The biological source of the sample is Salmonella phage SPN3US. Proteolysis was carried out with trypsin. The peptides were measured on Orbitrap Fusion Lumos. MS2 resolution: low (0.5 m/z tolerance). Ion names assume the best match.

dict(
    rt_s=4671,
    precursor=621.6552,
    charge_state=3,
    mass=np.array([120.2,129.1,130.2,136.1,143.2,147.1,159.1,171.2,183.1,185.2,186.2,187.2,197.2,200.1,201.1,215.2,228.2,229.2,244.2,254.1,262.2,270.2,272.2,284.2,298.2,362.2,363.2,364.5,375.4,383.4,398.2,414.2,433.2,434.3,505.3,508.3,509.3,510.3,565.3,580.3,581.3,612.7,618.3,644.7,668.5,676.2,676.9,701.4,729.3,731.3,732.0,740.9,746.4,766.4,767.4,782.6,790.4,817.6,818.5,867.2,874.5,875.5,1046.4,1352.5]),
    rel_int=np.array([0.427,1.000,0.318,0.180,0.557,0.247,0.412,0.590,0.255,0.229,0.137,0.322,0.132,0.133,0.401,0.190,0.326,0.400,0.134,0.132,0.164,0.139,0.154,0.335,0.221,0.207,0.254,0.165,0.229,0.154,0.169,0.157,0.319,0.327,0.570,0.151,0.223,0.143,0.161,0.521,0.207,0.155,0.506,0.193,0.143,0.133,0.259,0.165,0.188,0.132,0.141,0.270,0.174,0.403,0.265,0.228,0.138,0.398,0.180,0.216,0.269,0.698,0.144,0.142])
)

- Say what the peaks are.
  120.2 -> imm F; 129.1 -> y1-H2O; 147.1 -> y1; 201.1 -> a2; 229.2 -> b2; 262.2 -> y2; 272.2 -> a3; 363.2 -> y3; 414.2 -> b4; 434.3 -> y4; 505.3 -> y5; 509.3 -> b5-H2O; 618.3 -> y6; 746.4 -> y7; 782.6 -> y14 2+; 817.6 -> y8; 818.5 -> y8 13C; 875.5 -> y16 2+; 1046.4 -> b9

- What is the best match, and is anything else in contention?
  LDANLKDFEAQLAATDK 0.99

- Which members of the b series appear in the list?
  b2, b4 and b9.